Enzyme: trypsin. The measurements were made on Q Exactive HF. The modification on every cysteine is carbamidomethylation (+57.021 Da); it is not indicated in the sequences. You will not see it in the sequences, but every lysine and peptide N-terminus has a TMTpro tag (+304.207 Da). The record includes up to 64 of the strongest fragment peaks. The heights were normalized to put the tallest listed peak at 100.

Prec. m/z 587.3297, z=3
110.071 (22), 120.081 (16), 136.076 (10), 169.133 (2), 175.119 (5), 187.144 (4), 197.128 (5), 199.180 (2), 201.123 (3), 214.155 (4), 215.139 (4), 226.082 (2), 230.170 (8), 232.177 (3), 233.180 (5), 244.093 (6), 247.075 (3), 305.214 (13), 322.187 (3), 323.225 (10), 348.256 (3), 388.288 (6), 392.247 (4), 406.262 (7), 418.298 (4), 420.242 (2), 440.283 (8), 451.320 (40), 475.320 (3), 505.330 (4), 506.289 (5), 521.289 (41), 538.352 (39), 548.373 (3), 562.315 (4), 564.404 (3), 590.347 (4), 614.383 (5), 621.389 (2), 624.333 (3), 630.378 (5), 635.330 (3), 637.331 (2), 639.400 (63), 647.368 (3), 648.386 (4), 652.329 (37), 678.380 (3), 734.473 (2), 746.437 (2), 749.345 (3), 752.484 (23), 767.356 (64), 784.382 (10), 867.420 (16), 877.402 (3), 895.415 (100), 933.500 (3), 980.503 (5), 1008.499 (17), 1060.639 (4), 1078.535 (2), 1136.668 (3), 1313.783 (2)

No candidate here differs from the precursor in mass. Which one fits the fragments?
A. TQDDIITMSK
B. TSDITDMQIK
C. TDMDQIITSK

TDMDQIITSK, labeled C. Compare the matched b and y ions: 3 for A, 3 for B and 10 for C.

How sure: very high, 99%
Fragment assignments:
* 187.144 = internal IT-CO
* 197.128 = internal IT-H2O
* 215.139 = internal IT
* 244.093 = internal DQ
* 247.075 = internal DM
* 305.214 = tag ion
* 406.262 = b1
* 451.320 = y1
* 521.289 = b2
* 538.352 = y2
* 621.389 = y3-H2O
* 624.333 = a3
* 639.400 = y3
* 652.329 = b3
* 734.473 = y4-H2O
* 749.345 = b4-H2O
* 752.484 = y4
* 767.356 = b4
* 867.420 = a5
* 877.402 = b5-H2O
* 895.415 = b5
* 980.503 = a6
* 1008.499 = b6